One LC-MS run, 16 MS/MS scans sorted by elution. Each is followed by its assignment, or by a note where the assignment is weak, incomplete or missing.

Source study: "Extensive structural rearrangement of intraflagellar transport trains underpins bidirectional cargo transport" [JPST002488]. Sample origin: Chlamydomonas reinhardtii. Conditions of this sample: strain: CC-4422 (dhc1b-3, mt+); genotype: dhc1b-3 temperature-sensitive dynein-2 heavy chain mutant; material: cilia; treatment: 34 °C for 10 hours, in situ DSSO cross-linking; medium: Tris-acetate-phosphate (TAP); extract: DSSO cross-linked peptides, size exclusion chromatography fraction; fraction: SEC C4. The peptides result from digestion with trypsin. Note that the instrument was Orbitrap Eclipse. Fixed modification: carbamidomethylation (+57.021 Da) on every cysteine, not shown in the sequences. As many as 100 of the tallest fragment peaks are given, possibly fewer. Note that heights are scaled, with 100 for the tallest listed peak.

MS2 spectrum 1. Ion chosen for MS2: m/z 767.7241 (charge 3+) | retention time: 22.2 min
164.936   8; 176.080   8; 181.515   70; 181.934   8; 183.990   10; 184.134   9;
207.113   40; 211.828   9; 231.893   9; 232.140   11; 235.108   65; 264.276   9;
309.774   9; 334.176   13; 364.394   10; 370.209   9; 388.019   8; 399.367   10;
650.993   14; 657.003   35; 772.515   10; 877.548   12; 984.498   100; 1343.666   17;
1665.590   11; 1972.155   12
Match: SFVPSGKPASGPSTSGQQQQIGR (0.60); alternatively anything else (0.40)
Neutral mass: 2300.150 Da
Interpreted peaks: a2 207.113, y2 232.140, b2 235.108, b3 334.176, internal QQI 370.209, y20 2+ 984.498, y13 1343.666

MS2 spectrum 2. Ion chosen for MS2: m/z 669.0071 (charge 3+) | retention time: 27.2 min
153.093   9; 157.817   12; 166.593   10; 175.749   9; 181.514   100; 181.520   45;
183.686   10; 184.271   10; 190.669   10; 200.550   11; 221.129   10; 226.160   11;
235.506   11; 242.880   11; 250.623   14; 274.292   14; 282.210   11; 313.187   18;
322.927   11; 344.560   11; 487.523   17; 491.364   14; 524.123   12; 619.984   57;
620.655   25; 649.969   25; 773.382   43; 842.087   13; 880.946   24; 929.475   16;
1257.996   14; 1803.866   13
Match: FPSKPAVSEECRDLIEK (0.60); alternatively anything else (0.40)
Neutral mass: 2003.999 Da
Interpreted peaks: y16 3+ 619.984, y13 2+ 773.382, y15 2+ 880.946, y16 2+ 929.475

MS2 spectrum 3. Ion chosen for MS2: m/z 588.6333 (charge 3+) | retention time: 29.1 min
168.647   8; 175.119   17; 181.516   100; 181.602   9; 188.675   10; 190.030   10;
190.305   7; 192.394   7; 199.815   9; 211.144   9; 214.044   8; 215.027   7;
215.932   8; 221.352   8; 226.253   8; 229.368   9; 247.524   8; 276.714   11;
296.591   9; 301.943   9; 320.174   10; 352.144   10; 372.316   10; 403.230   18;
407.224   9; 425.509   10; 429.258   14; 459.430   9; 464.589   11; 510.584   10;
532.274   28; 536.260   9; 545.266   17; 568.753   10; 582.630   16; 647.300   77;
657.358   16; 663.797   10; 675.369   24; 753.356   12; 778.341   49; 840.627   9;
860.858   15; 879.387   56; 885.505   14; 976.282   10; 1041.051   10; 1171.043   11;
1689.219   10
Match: LKSATSSPLTMDEVER (0.90)
Modified residues: none | Calculated mass: 1762.8771 Da | Protein: Voltage dependent calcium channel like 1 (CAV2, B9A0U9) | Protein positions: 467-482 | Neutral mass: 1762.878 Da | Stretches of unproven order: L1-S7, P8-L9, V14-E15
Interpreted peaks: y1 175.119, internal PL 211.144, y3 403.230, y4 532.274, y9-H2O 2+ 536.260, y9 2+ 545.266, parent-H2O 3+ 582.630, y5 647.300, b7-H2O 657.358, b7 675.369, y6 778.341, y7 879.387, b9 885.505

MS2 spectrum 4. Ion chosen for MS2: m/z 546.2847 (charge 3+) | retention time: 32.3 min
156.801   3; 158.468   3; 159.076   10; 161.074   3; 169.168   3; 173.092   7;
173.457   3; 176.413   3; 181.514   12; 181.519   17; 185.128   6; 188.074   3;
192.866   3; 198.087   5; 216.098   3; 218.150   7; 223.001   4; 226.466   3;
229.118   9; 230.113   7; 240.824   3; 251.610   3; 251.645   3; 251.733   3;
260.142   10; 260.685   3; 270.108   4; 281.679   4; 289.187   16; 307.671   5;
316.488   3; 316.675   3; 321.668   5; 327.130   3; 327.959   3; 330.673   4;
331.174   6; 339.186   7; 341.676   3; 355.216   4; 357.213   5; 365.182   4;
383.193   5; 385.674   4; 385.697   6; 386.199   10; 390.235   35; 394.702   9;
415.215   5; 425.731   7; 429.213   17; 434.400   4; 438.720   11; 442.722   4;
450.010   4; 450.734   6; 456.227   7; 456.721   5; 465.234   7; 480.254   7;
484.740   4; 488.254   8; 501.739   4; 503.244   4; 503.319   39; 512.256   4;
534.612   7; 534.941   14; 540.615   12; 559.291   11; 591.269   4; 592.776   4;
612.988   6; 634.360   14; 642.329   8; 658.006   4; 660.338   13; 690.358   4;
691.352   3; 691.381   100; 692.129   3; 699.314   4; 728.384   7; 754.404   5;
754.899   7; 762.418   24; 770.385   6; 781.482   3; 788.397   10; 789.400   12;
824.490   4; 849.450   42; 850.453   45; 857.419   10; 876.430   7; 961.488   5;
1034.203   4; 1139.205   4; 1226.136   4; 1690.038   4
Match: MKLDATQSAGMITAAK (0.99)
Modified residues: none | Calculated mass: 1635.8324 Da | Neutral mass: 1635.832 Da | Stretches of unproven order: M1-K2, L3-D4, A15-K16
Interpreted peaks: internal SA 159.076, internal AT 173.092, internal QS-H2O 198.087, internal QS 216.098, y2 218.150, internal LD 229.118, internal TQ 230.113, b2 260.142, y3 289.187, b6-H2O 2+ 321.668, b6 2+ 330.673, b3-H2O 355.216, internal KLD 357.213, b7-H2O 2+ 385.697, y4 390.235, b7 2+ 394.702, b8-H2O 2+ 429.213, y10-H2O 2+ 480.254, b4 488.254, y5 503.319, b5 559.291, y6 634.360, b6-H2O 642.329, b6 660.338, y7 691.381, y8 762.418, b7-H2O 770.385, b7 788.397, y9 849.450, y9 iso1 850.453, b8-H2O 857.419

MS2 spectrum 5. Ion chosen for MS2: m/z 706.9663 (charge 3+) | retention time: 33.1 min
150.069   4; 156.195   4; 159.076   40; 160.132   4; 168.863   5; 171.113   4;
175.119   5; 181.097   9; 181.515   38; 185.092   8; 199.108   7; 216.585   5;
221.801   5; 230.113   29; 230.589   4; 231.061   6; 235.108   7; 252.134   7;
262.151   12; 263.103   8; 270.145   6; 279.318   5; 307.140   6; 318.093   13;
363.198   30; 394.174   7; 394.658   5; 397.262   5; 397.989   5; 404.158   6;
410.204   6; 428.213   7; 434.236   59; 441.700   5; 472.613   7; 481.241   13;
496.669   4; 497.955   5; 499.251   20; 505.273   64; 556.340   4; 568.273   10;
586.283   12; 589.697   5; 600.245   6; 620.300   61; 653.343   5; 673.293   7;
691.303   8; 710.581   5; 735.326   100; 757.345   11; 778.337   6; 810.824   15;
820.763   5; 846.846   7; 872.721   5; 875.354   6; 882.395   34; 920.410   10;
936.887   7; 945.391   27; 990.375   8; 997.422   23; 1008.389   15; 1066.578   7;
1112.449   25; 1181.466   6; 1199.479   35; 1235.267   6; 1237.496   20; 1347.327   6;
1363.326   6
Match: SAAPTASGGGYSDDFDDAATSR (0.99)
Modified residues: none | Calculated mass: 2117.8774 Da | Protein: SAM domain-containing protein (CHLRE_01g004550v5, A0A2K3E531) | Protein positions: 449-470 | Neutral mass: 2117.877 Da | Stretches of unproven order: S1-A2, P4-T5
Interpreted peaks: b2 159.076, internal PT-CO 171.113, y1 175.119, internal PT-H2O 181.097, internal PT 199.108, b3 230.113, internal DD 231.061, internal DF-CO 235.108, internal APT-H2O 252.134, y2 262.151, internal DF 263.103, internal APT 270.145, internal SDD 318.093, y3 363.198, b5-H2O 410.204, b5 428.213, y4 434.236, y8 2+ 441.700, b6-H2O 481.241, b6 499.251, y5 505.273, b7-H2O 568.273, b7 586.283, y11 2+ 600.245, y6 620.300, y7 735.326, b10 757.345, y16 2+ 810.824, y8 882.395, b11 920.410, y19-NH3 2+ 936.887, y19 2+ 945.391, y9 997.422, y10 1112.449, y11-H2O 1181.466, y11 1199.479, b14 1237.496

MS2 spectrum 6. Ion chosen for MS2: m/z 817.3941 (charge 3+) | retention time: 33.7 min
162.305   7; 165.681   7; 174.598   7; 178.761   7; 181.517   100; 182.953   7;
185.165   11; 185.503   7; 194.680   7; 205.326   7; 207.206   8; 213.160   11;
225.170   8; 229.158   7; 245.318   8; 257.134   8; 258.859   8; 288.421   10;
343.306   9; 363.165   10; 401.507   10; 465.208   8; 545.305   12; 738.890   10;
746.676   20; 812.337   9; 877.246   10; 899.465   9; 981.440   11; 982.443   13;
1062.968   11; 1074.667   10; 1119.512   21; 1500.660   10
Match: VILYDVKDREEAEDDDGVVDR (0.60); alternatively anything else (0.40)
Neutral mass: 2449.160 Da
Interpreted peaks: a2 185.165, b2 213.160, y5 545.305, y19 3+ 746.676, y17 2+ 981.440, y18 2+ 1062.968, y19 2+ 1119.512

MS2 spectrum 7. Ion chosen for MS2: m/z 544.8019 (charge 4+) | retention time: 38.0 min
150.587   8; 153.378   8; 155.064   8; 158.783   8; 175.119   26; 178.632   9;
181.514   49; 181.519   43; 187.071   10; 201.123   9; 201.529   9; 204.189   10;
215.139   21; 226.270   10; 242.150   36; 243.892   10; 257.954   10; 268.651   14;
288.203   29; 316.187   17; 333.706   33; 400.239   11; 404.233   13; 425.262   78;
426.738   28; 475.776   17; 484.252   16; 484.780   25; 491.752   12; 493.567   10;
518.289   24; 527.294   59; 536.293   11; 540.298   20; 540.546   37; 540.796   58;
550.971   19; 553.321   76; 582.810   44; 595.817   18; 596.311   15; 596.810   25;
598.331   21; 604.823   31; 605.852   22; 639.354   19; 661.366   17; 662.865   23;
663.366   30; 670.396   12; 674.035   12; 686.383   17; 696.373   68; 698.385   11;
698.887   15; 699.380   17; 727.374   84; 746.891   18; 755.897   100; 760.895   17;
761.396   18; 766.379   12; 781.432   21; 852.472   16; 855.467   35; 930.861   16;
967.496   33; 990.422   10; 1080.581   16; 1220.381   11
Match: LRAADAEKLQLDADIQHLR (0.99)
Modified residues: none | Calculated mass: 2175.1760 Da | Protein: Cilia- and flagella-associated protein 58 (CFAP58, A8HUA1) | Protein positions: 180-198 | Neutral mass: 2175.178 Da | Stretches of unproven order: L1-D5
Interpreted peaks: y1 175.119, internal AD 187.071, internal LQ 242.150, y4-NH3 2+ 268.651, y2 288.203, y5 2+ 333.706, y3 425.262, y7 2+ 426.738, b9-H2O 2+ 475.776, y8 2+ 484.252, b9 2+ 484.780, b5 527.294, y4-NH3 536.293, parent-H2O 4+ 540.298, parent-NH3 4+ 540.546, y9 2+ 540.796, y4 553.321, y10-H2O 2+ 595.817, y10-NH3 2+ 596.311, b6 598.331, y10 2+ 604.823, y11 2+ 661.366, b12 2+ 662.865, b12 2+ iso1 663.366, b13 2+ 698.385, b13 2+ iso1 698.887, a7 699.380, b7 727.374, b14-H2O 2+ 746.891, b14 2+ 755.897, y6 781.432, y7 852.472, b8 855.467, y8 967.496, y9 1080.581

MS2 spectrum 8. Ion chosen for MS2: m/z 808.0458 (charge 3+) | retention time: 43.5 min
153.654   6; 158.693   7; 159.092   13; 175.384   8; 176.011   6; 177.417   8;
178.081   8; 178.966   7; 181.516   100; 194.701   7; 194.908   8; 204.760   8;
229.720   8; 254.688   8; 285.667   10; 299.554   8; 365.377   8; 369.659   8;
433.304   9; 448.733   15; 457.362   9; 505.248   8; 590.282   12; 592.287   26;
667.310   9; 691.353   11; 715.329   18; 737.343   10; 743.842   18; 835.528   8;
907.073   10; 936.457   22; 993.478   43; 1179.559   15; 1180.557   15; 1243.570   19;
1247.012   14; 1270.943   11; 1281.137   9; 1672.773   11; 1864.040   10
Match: STRPGTPQAMSEWGGSTVASMAGR (0.90)
Modified residues: none | Calculated mass: 2421.1165 Da | Protein: Uncharacterized protein (CHLRE_03g177650v5, A0A2K3DXH6) | Protein positions: 660-683 | Neutral mass: 2421.116 Da | Stretches of unproven order: S1-A9, M10-E12, G15-T17, A19-R24
Interpreted peaks: imm(W) 159.092, b9 2+ 448.733, b10-H2O 2+ 505.248, y12 2+ 590.282, y6 592.287, y7 691.353, b13 2+ 715.329, b14 2+ 743.842, y10 936.457, y11 993.478, y12 1179.559, y12 iso1 1180.557, b12 1243.570

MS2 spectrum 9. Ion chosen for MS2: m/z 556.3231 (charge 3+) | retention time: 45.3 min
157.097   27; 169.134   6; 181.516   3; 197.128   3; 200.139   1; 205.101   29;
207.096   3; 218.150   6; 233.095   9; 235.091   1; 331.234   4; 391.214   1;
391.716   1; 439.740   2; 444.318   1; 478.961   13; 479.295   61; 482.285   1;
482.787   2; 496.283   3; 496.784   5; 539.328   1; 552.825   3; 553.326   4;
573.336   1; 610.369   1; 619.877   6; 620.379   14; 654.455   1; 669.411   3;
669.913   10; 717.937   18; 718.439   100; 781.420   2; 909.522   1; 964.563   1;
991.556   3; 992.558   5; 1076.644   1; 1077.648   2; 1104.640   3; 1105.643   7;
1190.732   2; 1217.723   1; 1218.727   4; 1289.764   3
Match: TMPVAVREEPLLLAK (0.99)
Modified residues: none | Calculated mass: 1665.9488 Da | Protein: Uncharacterized protein (CHLRE_17g740261v5, A0A2K3CRP4) | Protein positions: 238-252 | Neutral mass: 1665.947 Da | Stretches of unproven order: T1-M2, A5-E9, P10-L11, A14-K15
Interpreted peaks: y2-H2O 200.139, a2 205.101, y2 218.150, b2 233.095, y3 331.234, y4 444.318, y13 3+ 478.961, y11 2+ 619.877, y6 654.455, y12 2+ 669.411, y13 2+ 717.937

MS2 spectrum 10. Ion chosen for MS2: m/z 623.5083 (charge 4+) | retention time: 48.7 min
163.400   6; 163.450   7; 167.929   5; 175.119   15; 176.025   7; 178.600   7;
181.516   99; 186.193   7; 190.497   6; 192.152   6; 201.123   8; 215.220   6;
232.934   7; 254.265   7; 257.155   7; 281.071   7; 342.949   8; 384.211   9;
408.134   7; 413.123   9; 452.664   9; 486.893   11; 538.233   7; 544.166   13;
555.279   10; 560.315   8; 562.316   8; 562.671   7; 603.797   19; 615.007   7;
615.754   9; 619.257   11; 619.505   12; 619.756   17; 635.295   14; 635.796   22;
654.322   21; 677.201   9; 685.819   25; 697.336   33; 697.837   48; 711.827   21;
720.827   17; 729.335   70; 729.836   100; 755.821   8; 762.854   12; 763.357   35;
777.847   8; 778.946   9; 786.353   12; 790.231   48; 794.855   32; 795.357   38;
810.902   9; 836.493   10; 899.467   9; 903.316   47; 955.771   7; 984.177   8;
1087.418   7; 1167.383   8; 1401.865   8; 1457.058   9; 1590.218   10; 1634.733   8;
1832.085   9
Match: CHDMMDLMSTCM(+15.99)QFNRLER (0.99)
Modified residues: oxidation on M12 | Calculated mass: 2490.0041 Da | Neutral mass: 2490.004 Da | Stretches of unproven order: C1-D3, M5-D6, M12-E18
Interpreted peaks: y1 175.119, b3 413.123, b4 544.166, y8 2+ 555.279, parent-NH3 4+ 619.257, parent-NH3 4+ iso1 619.505, parent-NH3 4+ iso2 619.756, y9 2+ 635.295, y9 2+ iso1 635.796, y10 2+ 685.819, y11-CH4SO 2+ 697.336, y11-CH4SO 2+ iso1 697.837, y11-NH3 2+ 720.827, y11 2+ 729.335, y11 2+ iso1 729.836, y12-CH4SO 2+ 762.854, b6 790.231, y12 2+ 794.855, y12 2+ iso1 795.357, b7 903.316

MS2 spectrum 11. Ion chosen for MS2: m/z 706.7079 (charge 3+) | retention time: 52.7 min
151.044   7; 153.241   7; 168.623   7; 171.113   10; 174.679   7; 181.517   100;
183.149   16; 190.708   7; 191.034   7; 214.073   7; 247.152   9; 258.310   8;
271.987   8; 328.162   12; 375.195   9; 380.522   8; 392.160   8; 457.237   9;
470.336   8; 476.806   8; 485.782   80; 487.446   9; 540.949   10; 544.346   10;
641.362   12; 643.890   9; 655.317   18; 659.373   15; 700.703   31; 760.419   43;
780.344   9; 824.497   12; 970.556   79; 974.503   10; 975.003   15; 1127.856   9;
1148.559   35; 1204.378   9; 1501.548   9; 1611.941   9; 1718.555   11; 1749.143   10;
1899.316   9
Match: AVNDKLYGEGTPITDVLQGK (0.90)
Modified residues: none | Calculated mass: 2117.1004 Da | Protein: Ysc84 actin-binding domain-containing protein (CHLRE_06g264050v5, A8HX11) | Protein positions: 209-228 | Neutral mass: 2117.102 Da | Stretches of unproven order: A1-V2, N3-L6, Y7-T11, P12-I13, V16-K20
Interpreted peaks: b2 171.113, internal VNDK 457.237, y9 2+ 485.782, y5 544.346, b6 641.362, y6 659.373, parent-H2O 3+ 700.703, y7 760.419, y9 970.556, y18 2+ 974.503, y18 2+ iso1 975.003, b11 1148.559

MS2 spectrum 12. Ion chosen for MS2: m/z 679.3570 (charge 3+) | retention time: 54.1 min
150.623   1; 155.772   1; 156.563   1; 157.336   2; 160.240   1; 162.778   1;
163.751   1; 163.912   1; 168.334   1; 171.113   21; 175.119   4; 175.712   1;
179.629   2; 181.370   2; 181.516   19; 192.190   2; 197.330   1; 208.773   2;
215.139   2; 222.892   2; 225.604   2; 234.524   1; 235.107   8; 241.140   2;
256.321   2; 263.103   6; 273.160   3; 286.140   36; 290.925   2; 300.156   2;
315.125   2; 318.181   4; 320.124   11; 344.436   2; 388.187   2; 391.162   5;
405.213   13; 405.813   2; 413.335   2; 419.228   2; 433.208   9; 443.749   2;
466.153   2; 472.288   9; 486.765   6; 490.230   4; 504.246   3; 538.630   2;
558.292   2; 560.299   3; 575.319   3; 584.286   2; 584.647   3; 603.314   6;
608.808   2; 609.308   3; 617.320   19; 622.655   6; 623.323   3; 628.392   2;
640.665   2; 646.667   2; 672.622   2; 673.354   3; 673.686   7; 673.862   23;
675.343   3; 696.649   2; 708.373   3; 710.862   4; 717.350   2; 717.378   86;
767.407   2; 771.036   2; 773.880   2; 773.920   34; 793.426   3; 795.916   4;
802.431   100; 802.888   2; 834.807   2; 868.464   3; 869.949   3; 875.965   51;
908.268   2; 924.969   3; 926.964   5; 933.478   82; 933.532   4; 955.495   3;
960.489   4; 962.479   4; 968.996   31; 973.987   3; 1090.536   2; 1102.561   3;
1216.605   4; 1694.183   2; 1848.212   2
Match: VADFGLSINFSQERPVTR (0.99)
Modified residues: none | Calculated mass: 2035.0487 Da | Protein: Aurora kinase (CHLRE_12g529550v5, Q9LLJ1) | Protein positions: 177-194 | Neutral mass: 2035.049 Da | Stretches of unproven order: S11-E13, P15-T17
Interpreted peaks: b2 171.113, y1 175.119, internal FS 235.107, internal DF 263.103, b3 286.140, internal FGL 318.181, internal DFG 320.124, internal ADFG 391.162, a4 405.213, b4 433.208, y4 472.288, y8 2+ 486.765, b5 490.230, y9 2+ 560.299, a6 575.319, b6 603.314, y10-NH3 2+ 608.808, y10-NH3 2+ iso1 609.308, y10 2+ 617.320, y16 3+ 622.655, y5 628.392, parent-H2O 3+ 673.354, parent-NH3 3+ 673.686, y11 2+ 673.862, y12-H2O 2+ 708.373, y12 2+ 717.378, b14-H2O 2+ 773.880, y13 2+ 773.920, y14-H2O 2+ 793.426, y14 2+ 802.431, y7-NH3 868.464, y15 2+ 875.965, y16-NH3 2+ 924.969, y16 2+ 933.478, y8-NH3 955.495, y17-NH3 2+ 960.489, y17 2+ 968.996, y9-NH3 1102.561, y10-NH3 1216.605

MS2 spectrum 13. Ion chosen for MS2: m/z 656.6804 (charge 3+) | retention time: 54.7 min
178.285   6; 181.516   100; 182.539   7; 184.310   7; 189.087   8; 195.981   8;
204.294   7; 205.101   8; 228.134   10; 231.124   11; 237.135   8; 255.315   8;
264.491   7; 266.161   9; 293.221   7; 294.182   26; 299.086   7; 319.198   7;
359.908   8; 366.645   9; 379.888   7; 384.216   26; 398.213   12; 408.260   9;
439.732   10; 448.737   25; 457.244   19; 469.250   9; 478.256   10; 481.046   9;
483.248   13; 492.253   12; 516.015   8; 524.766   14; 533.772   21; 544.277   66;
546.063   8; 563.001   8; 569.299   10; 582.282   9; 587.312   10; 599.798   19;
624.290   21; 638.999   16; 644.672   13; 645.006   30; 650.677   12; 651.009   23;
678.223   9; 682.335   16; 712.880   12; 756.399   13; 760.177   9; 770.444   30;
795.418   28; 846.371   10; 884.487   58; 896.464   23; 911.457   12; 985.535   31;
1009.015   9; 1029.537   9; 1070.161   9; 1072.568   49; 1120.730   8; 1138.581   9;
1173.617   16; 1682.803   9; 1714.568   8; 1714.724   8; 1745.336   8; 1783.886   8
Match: KHVMEGLTSTNLLSYFK (0.99)
Modified residues: none | Calculated mass: 1967.0186 Da | Protein: Uncharacterized protein (CHLRE_05g236150v5, A8J8D4) | Protein positions: 150-166 | Neutral mass: 1967.019 Da | Stretches of unproven order: K1-H2, V3-G6
Interpreted peaks: internal TS 189.087, internal NL 228.134, internal HV 237.135, b2 266.161, y2 294.182, b7 2+ 398.213, b8-H2O 2+ 439.732, b8 2+ 448.737, y3 457.244, b4-H2O 478.256, b9-H2O 2+ 483.248, b9 2+ 492.253, b10-H2O 2+ 533.772, y4 544.277, y10 2+ 587.312, b11 2+ 599.798, parent-H2O 3+ 650.677, parent-NH3 3+ 651.009, b6 682.335, b13 2+ 712.880, b14 2+ 756.399, y6 770.444, b7 795.418, y7 884.487, b8 896.464, b16 2+ 911.457, y8 985.535, y9 1072.568, y10 1173.617

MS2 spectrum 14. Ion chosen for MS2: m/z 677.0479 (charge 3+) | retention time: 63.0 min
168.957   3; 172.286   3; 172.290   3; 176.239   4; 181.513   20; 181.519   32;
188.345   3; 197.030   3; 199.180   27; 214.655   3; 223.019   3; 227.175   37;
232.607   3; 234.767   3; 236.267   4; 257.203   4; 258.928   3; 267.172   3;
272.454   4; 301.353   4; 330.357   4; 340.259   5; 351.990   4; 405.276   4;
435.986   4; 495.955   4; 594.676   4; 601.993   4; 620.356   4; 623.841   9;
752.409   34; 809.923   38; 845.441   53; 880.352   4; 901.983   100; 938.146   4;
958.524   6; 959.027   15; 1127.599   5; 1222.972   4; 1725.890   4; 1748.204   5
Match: ILLADGSISIRVDEITSAR (0.90)
Modified residues: none | Calculated mass: 2028.1215 Da | Protein: Pyruvate kinase (CHLRE_05g234700v5, A0A2K3DST4) | Protein positions: 289-307 | Neutral mass: 2028.122 Da | Stretches of unproven order: G6-I8, S9-R19
Interpreted peaks: a2 199.180, b2 227.175, b3 340.259, y11 2+ 623.841, y14 2+ 752.409, y15 2+ 809.923, y16 2+ 845.441, y17 2+ 901.983, y18 2+ 958.524

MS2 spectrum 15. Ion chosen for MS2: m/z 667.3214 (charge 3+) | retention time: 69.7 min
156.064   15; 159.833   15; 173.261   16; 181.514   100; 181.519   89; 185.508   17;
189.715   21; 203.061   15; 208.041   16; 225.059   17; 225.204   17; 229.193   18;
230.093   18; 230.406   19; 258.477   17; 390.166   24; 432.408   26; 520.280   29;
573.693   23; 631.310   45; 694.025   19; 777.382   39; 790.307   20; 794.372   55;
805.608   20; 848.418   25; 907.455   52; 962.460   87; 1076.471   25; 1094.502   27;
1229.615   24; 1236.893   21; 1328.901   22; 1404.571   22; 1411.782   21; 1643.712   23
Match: FGVTPEYIMNAEQMEIK (0.90)
Modified residues: none | Calculated mass: 1998.9431 Da | Neutral mass: 1998.942 Da | Stretches of unproven order: F1-E6, E12-Q13, M14-K17
Interpreted peaks: internal PEY 390.166, y4 520.280, b6 631.310, y6 777.382, b7 794.372, y7 848.418, b8 907.455, y8 962.460, y9-NH3 1076.471

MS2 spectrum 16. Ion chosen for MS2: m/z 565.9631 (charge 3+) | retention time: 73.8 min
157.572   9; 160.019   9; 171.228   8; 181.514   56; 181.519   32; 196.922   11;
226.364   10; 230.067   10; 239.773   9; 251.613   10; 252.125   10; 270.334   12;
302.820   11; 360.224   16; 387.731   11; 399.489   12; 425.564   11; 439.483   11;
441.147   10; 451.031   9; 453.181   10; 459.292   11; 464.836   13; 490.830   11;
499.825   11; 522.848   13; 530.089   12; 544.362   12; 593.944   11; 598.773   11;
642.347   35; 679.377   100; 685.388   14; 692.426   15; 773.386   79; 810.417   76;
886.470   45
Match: KGEVLDMLMGYVGGVK (0.90)
Modified residues: none | Calculated mass: 1694.8735 Da | Protein: V-type proton ATPase subunit G (CHLRE_11g468550v5, A8JC42) | Protein positions: 94-109 | Neutral mass: 1694.867 Da | Stretches of unproven order: K1-D6, G10-Y11, G13-K16
Interpreted peaks: y4 360.224, y5 459.292, b6 642.347, y7 679.377, b7 773.386, y8 810.417, b8 886.470